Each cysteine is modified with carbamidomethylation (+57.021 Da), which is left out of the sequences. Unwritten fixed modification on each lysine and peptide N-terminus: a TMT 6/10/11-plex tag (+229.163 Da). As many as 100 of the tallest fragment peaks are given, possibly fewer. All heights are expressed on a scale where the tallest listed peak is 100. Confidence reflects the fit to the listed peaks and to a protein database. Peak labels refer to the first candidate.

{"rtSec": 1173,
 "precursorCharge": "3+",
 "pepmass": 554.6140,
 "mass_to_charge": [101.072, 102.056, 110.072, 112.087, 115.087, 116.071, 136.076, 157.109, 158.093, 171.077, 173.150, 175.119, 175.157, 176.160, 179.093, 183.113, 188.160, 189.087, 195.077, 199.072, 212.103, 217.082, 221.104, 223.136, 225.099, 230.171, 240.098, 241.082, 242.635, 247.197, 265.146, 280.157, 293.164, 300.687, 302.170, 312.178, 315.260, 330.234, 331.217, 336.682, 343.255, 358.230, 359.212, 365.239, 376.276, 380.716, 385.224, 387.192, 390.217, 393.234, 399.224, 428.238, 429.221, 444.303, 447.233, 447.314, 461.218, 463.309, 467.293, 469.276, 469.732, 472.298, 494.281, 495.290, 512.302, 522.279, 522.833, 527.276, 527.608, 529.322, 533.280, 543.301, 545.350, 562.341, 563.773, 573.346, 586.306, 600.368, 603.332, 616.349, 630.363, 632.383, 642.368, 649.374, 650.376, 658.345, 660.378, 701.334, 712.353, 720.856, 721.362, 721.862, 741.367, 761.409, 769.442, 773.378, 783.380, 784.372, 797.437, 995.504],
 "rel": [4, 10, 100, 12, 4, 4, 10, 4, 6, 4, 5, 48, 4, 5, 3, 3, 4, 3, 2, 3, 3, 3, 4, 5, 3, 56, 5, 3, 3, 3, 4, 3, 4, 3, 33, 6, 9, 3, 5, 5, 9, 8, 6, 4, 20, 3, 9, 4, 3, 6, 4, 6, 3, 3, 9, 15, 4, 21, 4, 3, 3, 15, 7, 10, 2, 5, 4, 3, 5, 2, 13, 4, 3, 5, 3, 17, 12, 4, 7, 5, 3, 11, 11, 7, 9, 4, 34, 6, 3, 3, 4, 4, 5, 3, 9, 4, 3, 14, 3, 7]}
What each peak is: {"imm. E": 102.056, "imm. H": 110.072, "imm. R-NH3": 112.087, "y1-H2O": 157.109, "y1-NH3": 158.093, "internal TS-H2O": 171.077, "y1": 175.119, "internal TS": 189.087, "y3²⁺": 223.136, "internal SH": 225.099, "whole tag": 230.171, "y4-NH3²⁺": 265.146, "y5-H2O²⁺": 293.164, "y5²⁺": 302.170, "a1": 315.260, "y2": 331.217, "b1": 343.255, "b5-H2O²⁺": 390.217, "b5²⁺": 399.224, "y3-NH3": 428.238, "internal GTNR": 429.221, "a2": 444.303, "b2": 472.298, "precursor-CH4SO³⁺": 533.280, "a3": 545.350, "b3": 573.346, "y5-NH3": 586.306, "y5": 603.332, "a4": 632.383, "b4-H2O": 642.368, "b4": 660.378, "y6-NH3": 701.334, "a5": 769.442, "b5": 797.437, "b7-CH4SO": 995.504}
Rank 1: IETSHM[+15.9949]DGTNRR 99%
Mods: oxidation on M6
Monoisotopic mass: 1660.8154 Da
Intensity explained: 59%
Backbone bonds with an ion: 9 of 11
Protein match: Nidogen-1 (Nid1, P10493)
Species: Mus musculus
Precursor neutral mass: 1660.820 Da

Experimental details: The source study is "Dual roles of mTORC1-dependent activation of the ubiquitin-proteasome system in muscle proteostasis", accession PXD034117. The sample under study is from Mus musculus. Sample conditions: material: skeletal muscle. Protein digestion was performed with trypsin. The instrument in this experiment was Q Exactive HF.